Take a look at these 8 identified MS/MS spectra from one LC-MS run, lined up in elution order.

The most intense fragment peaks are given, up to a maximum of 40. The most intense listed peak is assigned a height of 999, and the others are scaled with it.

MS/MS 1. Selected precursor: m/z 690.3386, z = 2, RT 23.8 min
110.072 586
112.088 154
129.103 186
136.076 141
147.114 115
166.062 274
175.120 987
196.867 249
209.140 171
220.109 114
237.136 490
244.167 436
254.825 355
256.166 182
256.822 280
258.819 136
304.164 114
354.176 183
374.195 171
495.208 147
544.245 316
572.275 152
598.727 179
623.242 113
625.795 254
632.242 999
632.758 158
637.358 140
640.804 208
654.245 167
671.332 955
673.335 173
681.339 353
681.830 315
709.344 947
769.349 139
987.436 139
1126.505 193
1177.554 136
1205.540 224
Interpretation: VHHVVDHMVER, carrying a sodium ion in place of a proton (+21.982 Da) at an undetermined site (good)
Fragment annotation:
110.072 586 Imm-H
112.088 154 Imm-R-NH3
129.103 186 n/a
136.076 141 n/a
147.114 115 n/a
166.062 274 n/a
175.120 987 y1+
196.867 249 n/a
209.140 171 a2+
220.109 114 n/a
237.136 490 b2+
244.167 436 n/a
254.825 355 n/a
256.166 182 n/a
256.822 280 n/a
258.819 136 n/a
304.164 114 y2+
354.176 183 n/a
374.195 171 b3+
495.208 147 n/a
544.245 316 n/a
572.275 152 y9++
598.727 179 n/a
623.242 113 n/a
625.795 254 n/a
632.242 999 n/a
632.758 158 n/a
637.358 140 n/a
640.804 208 y10++
654.245 167 n/a
671.332 955 y5+
673.335 173 n/a
681.339 353 parent-H2O++
681.830 315 parent-NH3++
709.344 947 b6+
769.349 139 n/a
987.436 139 n/a
1126.505 193 y9-NH3+
1177.554 136 n/a
1205.540 224 n/a

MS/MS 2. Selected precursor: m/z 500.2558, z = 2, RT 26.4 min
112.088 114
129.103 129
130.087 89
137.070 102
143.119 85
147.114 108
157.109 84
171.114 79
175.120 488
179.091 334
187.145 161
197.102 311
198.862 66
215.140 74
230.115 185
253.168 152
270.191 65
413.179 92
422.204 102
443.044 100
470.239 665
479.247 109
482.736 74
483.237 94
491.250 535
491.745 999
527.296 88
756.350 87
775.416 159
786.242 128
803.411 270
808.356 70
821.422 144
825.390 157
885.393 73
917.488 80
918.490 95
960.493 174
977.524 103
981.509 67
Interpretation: IRQEFER, carrying a sodium ion in place of a proton (+21.982 Da) at an undetermined site (good)
Fragment annotation:
112.088 114 Imm-R-NH3
129.103 129 n/a
130.087 89 n/a
137.070 102 n/a
143.119 85 n/a
147.114 108 n/a
157.109 84 y1-H2O+
171.114 79 n/a
175.120 488 y1+
179.091 334 n/a
187.145 161 n/a
197.102 311 n/a
198.862 66 n/a
215.140 74 n/a
230.115 185 n/a
253.168 152 b2-NH3+
270.191 65 b2+
413.179 92 n/a
422.204 102 n/a
443.044 100 n/a
470.239 665 n/a
479.247 109 n/a
482.736 74 n/a
483.237 94 n/a
491.250 535 parent-H2O++
491.745 999 parent-NH3++
527.296 88 b4+
756.350 87 n/a
775.416 159 n/a
786.242 128 n/a
803.411 270 n/a
808.356 70 b6-NH3+
821.422 144 n/a
825.390 157 b6+
885.393 73 n/a
917.488 80 n/a
918.490 95 n/a
960.493 174 n/a
977.524 103 n/a
981.509 67 n/a

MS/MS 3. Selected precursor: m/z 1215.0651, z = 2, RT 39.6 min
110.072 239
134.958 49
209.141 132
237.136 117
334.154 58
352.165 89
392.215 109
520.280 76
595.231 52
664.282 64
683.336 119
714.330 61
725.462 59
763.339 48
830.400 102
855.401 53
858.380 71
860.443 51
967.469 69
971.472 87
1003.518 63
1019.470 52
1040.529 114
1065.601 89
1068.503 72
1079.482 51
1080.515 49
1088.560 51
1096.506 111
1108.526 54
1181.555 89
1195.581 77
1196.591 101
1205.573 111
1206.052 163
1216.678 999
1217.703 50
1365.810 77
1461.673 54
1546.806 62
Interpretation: HVDTQGGYLHSHEHFYQTGSK selected as M+1 (firm)
Elemental formula: C107H150N32O34; Cleavages seen: 11 of 20; Stretches of unproven order: H1-V2, T4-Y8, S11-H12, T18-K21
Fragment annotation:
110.072 239 Imm-H
134.958 49 n/a
209.141 132 a2+
237.136 117 b2+
334.154 58 b3-H2O+
352.165 89 b3+
392.215 109 y4+
520.280 76 y5+
595.231 52 n/a
664.282 64 n/a
683.336 119 y6+
714.330 61 n/a
725.462 59 n/a
763.339 48 n/a
830.400 102 y7+
855.401 53 n/a
858.380 71 b8+
860.443 51 n/a
967.469 69 y8+
971.472 87 b9+
1003.518 63 n/a
1019.470 52 n/a
1040.529 114 n/a
1065.601 89 n/a
1068.503 72 n/a
1079.482 51 y9-NH3+
1080.515 49 n/a
1088.560 51 n/a
1096.506 111 y9+
1108.526 54 b10+
1181.555 89 n/a
1195.581 77 n/a
1196.591 101 n/a
1205.573 111 parent-H2O++
1206.052 163 parent-NH3++
1216.678 999 n/a
1217.703 50 n/a
1365.810 77 n/a
1461.673 54 b13+
1546.806 62 n/a

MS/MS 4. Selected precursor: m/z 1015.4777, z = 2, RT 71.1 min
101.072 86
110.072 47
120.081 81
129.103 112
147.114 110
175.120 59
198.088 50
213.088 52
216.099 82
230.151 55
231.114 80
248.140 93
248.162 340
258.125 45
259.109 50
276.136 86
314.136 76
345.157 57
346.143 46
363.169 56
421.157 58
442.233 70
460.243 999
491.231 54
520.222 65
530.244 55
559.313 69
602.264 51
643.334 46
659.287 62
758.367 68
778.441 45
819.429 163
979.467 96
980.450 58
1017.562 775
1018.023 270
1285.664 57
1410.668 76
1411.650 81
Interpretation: QFSQQGSSSIC[Carbamidomethyl]PYVPDTK selected as M+1 (firm)
Elemental formula: C87H133N23O31S; Cleavages seen: 10 of 17; Stretches of unproven order: Q1-F2, G6-I10, P12-Y13, P15-D16
Fragment annotation:
101.072 86 a1+
110.072 47 n/a
120.081 81 Imm-F
129.103 112 y1-H2O+
147.114 110 y1+
175.120 59 n/a
198.088 50 SQ-H2O internal
213.088 52 PD internal
216.099 82 SQ internal
230.151 55 y2-H2O+
231.114 80 n/a
248.140 93 a2+
248.162 340 y2+
258.125 45 b2-H2O+
259.109 50 b2-NH3+
276.136 86 b2+
314.136 76 PDT internal
345.157 57 b3-H2O+
346.143 46 b3-NH3+
363.169 56 b3+
421.157 58 C[Carbamidomethyl]PY internal
442.233 70 y4-H2O+
460.243 999 y4+
491.231 54 b4+
520.222 65 C[Carbamidomethyl]PYV internal
530.244 55 n/a
559.313 69 y5+
602.264 51 b5-NH3+
643.334 46 n/a
659.287 62 b6-NH3+
758.367 68 n/a
778.441 45 n/a
819.429 163 y7+
979.467 96 y8+
980.450 58 n/a
1017.562 775 n/a
1018.023 270 n/a
1285.664 57 n/a
1410.668 76 y13+
1411.650 81 n/a

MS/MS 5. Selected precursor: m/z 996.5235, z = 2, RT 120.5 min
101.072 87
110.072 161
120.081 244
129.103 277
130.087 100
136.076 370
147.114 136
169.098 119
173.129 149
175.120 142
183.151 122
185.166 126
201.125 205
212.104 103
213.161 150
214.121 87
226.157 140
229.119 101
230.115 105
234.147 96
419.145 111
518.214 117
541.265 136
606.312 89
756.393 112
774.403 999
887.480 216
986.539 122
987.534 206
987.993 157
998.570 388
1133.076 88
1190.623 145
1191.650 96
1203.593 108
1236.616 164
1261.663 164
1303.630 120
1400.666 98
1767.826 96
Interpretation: VISSDEVAGFVIPAGSLDSK selected as M+1 (good)
Elemental formula: C88H143N21O31; Cleavages seen: 9 of 19; Stretches of unproven order: V1-I2, S3-V7, G9-F10, P13-A14, G15-D18
Fragment annotation:
101.072 87 n/a
110.072 161 n/a
120.081 244 Imm-F
129.103 277 y1-H2O+
130.087 100 y1-NH3+
136.076 370 n/a
147.114 136 y1+
169.098 119 n/a
173.129 149 n/a
175.120 142 n/a
183.151 122 n/a
185.166 126 a2+
201.125 205 n/a
212.104 103 n/a
213.161 150 b2+
214.121 87 n/a
226.157 140 n/a
229.119 101 n/a
230.115 105 n/a
234.147 96 y2+
419.145 111 SSDE internal
518.214 117 n/a
541.265 136 PAGSLD internal
606.312 89 y6+
756.393 112 y8-H2O+
774.403 999 y8+
887.480 216 y9+
986.539 122 y10+
987.534 206 n/a
987.993 157 n/a
998.570 388 n/a
1133.076 88 n/a
1190.623 145 y12+
1191.650 96 n/a
1203.593 108 n/a
1236.616 164 n/a
1261.663 164 y13+
1303.630 120 n/a
1400.666 98 n/a
1767.826 96 n/a

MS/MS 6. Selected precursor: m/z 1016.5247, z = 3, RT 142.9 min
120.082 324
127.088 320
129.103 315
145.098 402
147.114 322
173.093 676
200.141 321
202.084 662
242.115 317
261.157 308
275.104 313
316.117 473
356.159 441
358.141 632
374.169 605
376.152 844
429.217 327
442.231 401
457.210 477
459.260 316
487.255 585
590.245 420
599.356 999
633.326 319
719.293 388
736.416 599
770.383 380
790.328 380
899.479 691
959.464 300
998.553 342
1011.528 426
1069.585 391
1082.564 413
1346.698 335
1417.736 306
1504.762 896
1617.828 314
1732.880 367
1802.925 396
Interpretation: ATSNIC[Carbamidomethyl]TAQALLANISANYAVYHGPQGLK selected as M+1 (firm)
Elemental formula: C133H212N38O42S; Cleavages seen: 13 of 28; Stretches of unproven order: A1-T2, S3-N4, C6-L12, A13-I15, N18-Y19, G24-L28
Fragment annotation:
120.082 324 n/a
127.088 320 n/a
129.103 315 y1-H2O+
145.098 402 a2+
147.114 322 y1+
173.093 676 b2+
200.141 321 n/a
202.084 662 SN internal
242.115 317 b3-H2O+
261.157 308 n/a
275.104 313 n/a
316.117 473 n/a
356.159 441 b4-H2O+
358.141 632 n/a
374.169 605 b4+
376.152 844 n/a
429.217 327 n/a
442.231 401 n/a
457.210 477 n/a
459.260 316 a5+
487.255 585 b5+
590.245 420 n/a
599.356 999 y6+
633.326 319 n/a
719.293 388 n/a
736.416 599 y7+
770.383 380 n/a
790.328 380 n/a
899.479 691 y8+
959.464 300 n/a
998.553 342 y9+
1011.528 426 n/a
1069.585 391 y10+
1082.564 413 n/a
1346.698 335 y12+
1417.736 306 y13+
1504.762 896 y14+
1617.828 314 n/a
1732.880 367 n/a
1802.925 396 y17+

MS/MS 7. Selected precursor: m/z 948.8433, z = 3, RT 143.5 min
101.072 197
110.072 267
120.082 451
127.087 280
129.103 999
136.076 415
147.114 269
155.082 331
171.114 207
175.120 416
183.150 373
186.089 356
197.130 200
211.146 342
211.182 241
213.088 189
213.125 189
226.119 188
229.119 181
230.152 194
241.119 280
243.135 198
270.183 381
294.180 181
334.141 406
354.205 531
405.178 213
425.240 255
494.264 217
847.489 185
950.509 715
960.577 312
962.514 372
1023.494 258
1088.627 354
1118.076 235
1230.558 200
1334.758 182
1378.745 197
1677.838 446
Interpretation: ANTPLIEVVTKPDFENIDQVQAFVR selected as M+1 (good)
Elemental formula: C128H203N33O40; Cleavages seen: 5 of 24; Stretches of unproven order: A1-N2, T3-K11, P12-I17, Q19-V24
Fragment annotation:
101.072 197 Imm-Q
110.072 267 n/a
120.082 451 Imm-F
127.087 280 n/a
129.103 999 n/a
136.076 415 n/a
147.114 269 n/a
155.082 331 n/a
171.114 207 n/a
175.120 416 y1+
183.150 373 n/a
186.089 356 b2+
197.130 200 n/a
211.146 342 n/a
211.182 241 n/a
213.088 189 n/a
213.125 189 n/a
226.119 188 n/a
229.119 181 n/a
230.152 194 n/a
241.119 280 n/a
243.135 198 n/a
270.183 381 n/a
294.180 181 n/a
334.141 406 n/a
354.205 531 n/a
405.178 213 n/a
425.240 255 n/a
494.264 217 n/a
847.489 185 y7+
950.509 715 n/a
960.577 312 n/a
962.514 372 y8+
1023.494 258 n/a
1088.627 354 n/a
1118.076 235 n/a
1230.558 200 n/a
1334.758 182 n/a
1378.745 197 n/a
1677.838 446 y14+

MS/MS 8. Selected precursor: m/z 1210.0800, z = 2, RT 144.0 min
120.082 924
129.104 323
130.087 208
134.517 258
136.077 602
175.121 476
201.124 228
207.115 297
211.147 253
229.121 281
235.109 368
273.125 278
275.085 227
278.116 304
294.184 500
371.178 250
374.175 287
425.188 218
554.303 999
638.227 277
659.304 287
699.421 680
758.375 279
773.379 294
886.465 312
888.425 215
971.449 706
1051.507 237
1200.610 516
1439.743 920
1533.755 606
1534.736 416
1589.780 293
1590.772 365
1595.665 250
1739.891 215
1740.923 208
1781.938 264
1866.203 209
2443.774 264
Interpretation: SFENC[Carbamidomethyl]PLMPSTSTGLEIPYFK selected as M+1 (good)
Elemental formula: C109H164N24O34S2; Cleavages seen: 5 of 20; Stretches of unproven order: S1-F2, E3-C5, P6-M8, P9-I17, P18-Y19, F20-K21
Fragment annotation:
120.082 924 Imm-F
129.104 323 y1-H2O+
130.087 208 y1-NH3+
134.517 258 n/a
136.077 602 Imm-Y
175.121 476 n/a
201.124 228 n/a
207.115 297 a2+
211.147 253 n/a
229.121 281 n/a
235.109 368 b2+
273.125 278 n/a
275.085 227 n/a
278.116 304 n/a
294.184 500 y2+
371.178 250 C[Carbamidomethyl]PL internal
374.175 287 n/a
425.188 218 n/a
554.303 999 y4+
638.227 277 b5+
659.304 287 n/a
699.421 680 n/a
758.375 279 n/a
773.379 294 n/a
886.465 312 n/a
888.425 215 n/a
971.449 706 n/a
1051.507 237 n/a
1200.610 516 n/a
1439.743 920 y13+
1533.755 606 n/a
1534.736 416 n/a
1589.780 293 n/a
1590.772 365 n/a
1595.665 250 n/a
1739.891 215 n/a
1740.923 208 n/a
1781.938 264 n/a
1866.203 209 n/a
2443.774 264 n/a

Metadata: Sample from Candida albicans. The sample: material: isolated mitochondria; extract: FASP trypsin digest. Enzyme used for proteolysis: trypsin. These are HCD spectra acquired on LTQ Orbitrap Elite.